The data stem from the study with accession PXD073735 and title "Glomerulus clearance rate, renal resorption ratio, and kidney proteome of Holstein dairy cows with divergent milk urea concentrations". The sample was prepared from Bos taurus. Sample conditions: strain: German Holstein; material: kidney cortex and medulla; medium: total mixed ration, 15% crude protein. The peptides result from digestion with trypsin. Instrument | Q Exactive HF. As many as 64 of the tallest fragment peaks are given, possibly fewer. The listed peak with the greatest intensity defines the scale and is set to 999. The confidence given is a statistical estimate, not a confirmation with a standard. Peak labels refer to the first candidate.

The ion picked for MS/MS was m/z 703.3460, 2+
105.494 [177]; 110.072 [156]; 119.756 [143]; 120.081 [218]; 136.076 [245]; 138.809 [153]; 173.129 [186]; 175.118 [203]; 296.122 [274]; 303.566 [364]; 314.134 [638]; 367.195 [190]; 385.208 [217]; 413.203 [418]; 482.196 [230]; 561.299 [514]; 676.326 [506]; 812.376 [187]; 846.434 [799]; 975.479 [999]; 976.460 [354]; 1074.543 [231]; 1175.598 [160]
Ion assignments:
- y1 +R, 175.118
- y5, 561.299
- y6 +D, 676.326
- y8 +GL, 846.434
- y9 +Q(deam), 975.479
- y10 +V, 1074.543
- y11 +T, 1175.598
- b3-H2O, 314.134
- b4-H2O, 413.203
Best hit: ETTVQ(deam)GLDGLSER (very high)
Chemical formula: C57H96N16O25 | Precursor mass error: +3.0 ppm | Matched intensity: 59% | Backbone bonds with an ion: 7 of 12 | Protein match: Fructose-bisphosphate aldolase B (ALDOB, Q3T0S5) | Position in protein: 122-134 | Order taken from the database: E1-T2, G6-L7, G9-E12